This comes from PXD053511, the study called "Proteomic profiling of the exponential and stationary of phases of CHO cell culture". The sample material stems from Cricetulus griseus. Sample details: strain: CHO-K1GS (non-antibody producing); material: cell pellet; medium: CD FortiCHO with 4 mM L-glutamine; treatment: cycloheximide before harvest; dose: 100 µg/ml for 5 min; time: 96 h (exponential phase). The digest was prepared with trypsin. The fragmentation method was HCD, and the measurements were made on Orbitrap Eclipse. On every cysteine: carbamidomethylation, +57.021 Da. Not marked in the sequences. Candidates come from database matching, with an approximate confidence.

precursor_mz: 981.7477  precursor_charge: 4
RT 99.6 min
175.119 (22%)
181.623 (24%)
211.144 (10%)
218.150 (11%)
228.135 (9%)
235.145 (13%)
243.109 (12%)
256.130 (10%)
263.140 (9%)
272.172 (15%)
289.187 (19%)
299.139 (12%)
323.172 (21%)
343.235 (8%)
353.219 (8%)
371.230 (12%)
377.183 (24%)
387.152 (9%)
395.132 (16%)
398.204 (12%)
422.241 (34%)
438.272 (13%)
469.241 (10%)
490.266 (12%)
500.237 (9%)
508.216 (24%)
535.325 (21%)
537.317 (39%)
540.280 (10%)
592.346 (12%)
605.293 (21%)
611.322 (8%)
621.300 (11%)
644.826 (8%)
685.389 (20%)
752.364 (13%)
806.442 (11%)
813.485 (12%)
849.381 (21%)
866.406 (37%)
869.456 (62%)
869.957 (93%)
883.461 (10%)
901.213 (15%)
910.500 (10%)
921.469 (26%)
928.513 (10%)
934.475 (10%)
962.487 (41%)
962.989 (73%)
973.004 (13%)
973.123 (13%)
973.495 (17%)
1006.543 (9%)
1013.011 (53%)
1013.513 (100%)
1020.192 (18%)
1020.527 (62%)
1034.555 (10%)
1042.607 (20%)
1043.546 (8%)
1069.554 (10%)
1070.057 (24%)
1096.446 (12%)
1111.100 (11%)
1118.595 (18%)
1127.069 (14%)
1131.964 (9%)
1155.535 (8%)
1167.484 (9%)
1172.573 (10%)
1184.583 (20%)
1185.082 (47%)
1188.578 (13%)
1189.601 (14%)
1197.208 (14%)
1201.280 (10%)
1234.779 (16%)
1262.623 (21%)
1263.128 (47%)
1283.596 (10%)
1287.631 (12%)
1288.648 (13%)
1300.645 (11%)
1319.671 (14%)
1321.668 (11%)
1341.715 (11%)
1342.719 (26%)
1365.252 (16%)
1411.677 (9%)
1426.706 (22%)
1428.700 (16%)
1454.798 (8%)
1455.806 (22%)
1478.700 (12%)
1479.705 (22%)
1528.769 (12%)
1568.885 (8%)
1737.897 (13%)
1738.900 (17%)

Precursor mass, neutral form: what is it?
3922.962 Da. Working: subtract the proton mass 1.00728 from the m/z, then multiply by 4.

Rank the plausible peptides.
VYNLDFNPPQVLGVDDITGEPLVQQEDDKPEAVAAK (99%)

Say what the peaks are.
y2 at 218.150, a2 at 235.145, b2 at 263.140, y3 at 289.187, int. PPQ at 323.172, y4-NH3 at 371.230, b3 at 377.183, int. GVDD at 387.152, int. PPQV at 422.241, int. PQVL at 438.272, b4 at 490.266, int. PPQVL at 535.325, int. PPQVLG at 592.346, b5 at 605.293, y7 at 685.389, b6 at 752.364, y8 at 813.485, b7-NH3 at 849.381, b7 at 866.406, y16^2 at 869.456, y16^2 isotope at 869.957, y9-H2O at 910.500, y9 at 928.513, y18^2 at 962.487, y18^2 isotope at 962.989, y19^2 at 1013.011, y19^2 isotope at 1013.513, y29^3 at 1020.192, y29^3 isotope at 1020.527, y10 at 1043.546, y20^2 at 1069.554, y20^2 isotope at 1070.057, y21^2 at 1127.069, y11 at 1172.573, y22^2 at 1184.583, y22^2 isotope at 1185.082, b10 at 1188.578, y24^2 at 1262.623, y24^2 isotope at 1263.128, b11 at 1287.631, y12 at 1300.645, y13-NH3 at 1411.677, y13 at 1428.700, y16 at 1737.897, y16 isotope at 1738.900

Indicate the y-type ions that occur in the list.
y2, y3, y7, y8, y9, y10, y11, y12, y13, y16, y18, y19, y20, y21, y22, y24 and y29.

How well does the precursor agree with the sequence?
The mass error is +3.6 ppm, as the calculated m/z is 981.7442.

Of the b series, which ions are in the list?
b2, b3, b4, b5, b6, b7, b10 and b11.